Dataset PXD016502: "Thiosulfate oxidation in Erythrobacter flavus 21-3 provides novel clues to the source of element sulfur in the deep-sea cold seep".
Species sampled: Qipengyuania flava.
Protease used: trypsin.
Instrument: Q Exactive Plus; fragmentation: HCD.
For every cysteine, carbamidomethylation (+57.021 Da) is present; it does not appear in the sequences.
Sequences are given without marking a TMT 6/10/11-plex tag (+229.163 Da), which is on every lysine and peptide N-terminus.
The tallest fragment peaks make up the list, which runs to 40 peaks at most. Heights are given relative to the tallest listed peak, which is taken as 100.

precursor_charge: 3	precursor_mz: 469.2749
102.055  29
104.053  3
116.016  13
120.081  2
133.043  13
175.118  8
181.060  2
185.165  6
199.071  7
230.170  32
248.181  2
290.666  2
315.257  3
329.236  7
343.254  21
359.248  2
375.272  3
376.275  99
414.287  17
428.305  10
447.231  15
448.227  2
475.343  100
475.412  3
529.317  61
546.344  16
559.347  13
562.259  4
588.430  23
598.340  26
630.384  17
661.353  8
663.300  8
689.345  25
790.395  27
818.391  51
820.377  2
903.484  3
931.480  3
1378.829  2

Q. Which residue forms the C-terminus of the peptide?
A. K (lysine).

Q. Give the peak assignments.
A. 376.275 = y1 +K, 475.343 = y2 +V, 588.430 = y3 +L, 343.254 = b1 +L, 414.287 = b2 +A, 529.317 = b3 +D, 689.345 = b4 +C, 818.391 = b5 +E, 931.480 = b6 +L, 359.248 = y1-NH3, 315.257 = a1, 661.353 = a4, 790.395 = a5, 903.484 = a6, 102.055 = imm. E, 133.043 = imm. C(cam), 230.170 = tag ion

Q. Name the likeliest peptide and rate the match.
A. LADCELVK
Estimated confidence: 99%
Other contenders: none close

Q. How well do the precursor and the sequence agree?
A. The calculated m/z comes out at 469.2757, for an error of -1.7 ppm.

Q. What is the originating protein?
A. Ubiquinol-cytochrome c reductase (EKJ_13960, A0A222EVT4), residues 105 to 112; the same sequence is also encoded elsewhere (other genes: 1).

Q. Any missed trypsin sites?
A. Zero missed sites.

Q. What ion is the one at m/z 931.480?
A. That peak, m/z 931.480, is b6: the first 6 residues (LADCEL), charge 1+.